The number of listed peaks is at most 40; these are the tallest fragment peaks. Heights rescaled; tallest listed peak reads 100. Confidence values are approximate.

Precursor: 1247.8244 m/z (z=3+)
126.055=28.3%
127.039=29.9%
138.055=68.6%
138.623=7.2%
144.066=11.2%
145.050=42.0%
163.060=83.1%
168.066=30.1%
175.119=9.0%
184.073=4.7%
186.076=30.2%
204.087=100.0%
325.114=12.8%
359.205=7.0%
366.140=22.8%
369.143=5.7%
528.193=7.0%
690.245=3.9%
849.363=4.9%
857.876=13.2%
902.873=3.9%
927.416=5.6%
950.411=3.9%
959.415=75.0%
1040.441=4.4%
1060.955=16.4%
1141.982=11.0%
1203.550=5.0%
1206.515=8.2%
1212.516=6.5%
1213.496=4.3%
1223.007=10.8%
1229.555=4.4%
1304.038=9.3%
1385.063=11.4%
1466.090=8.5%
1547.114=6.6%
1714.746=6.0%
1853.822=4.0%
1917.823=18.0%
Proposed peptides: none found

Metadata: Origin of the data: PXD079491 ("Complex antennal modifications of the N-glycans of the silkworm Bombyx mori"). Sample species: Bombyx mori. The sample: extract: HILIC glycopeptide enrichment, trypsin in-solution digest. Proteins were digested with trypsin. How were the spectra acquired? On Q Exactive HF, using HCD.